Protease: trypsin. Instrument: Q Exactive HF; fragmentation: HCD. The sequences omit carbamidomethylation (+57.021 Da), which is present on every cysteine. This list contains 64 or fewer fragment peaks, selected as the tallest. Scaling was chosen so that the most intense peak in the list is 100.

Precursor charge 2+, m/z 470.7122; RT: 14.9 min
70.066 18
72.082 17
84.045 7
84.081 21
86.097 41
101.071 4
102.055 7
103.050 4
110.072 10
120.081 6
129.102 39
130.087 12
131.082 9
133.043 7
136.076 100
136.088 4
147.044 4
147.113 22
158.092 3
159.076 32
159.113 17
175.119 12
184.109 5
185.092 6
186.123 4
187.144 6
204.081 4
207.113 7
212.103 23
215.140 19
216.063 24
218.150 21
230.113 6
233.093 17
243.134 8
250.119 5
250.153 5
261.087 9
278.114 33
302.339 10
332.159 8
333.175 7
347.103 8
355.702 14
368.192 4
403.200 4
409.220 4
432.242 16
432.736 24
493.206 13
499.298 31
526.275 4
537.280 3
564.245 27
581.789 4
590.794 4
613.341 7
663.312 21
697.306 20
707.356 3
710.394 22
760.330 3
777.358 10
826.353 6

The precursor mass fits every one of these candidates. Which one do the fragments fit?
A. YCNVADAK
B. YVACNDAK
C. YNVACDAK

The answer is YNVACDAK, option C.

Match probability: 0.99
Identified fragments:
Imm-V 72.082
Imm-K-NH3 84.081
y1-H2O 129.102
y1-NH3 130.087
Imm-C(cam) 133.043
Imm-Y 136.076
y1 147.113
y2 218.150
a2 250.119
b2-NH3 261.087
b2 278.114
y6^2 332.159
y3 333.175
internal ACD 347.103
y4 493.206
y5 564.245
y6 663.312
y7-NH3 760.330
y7 777.358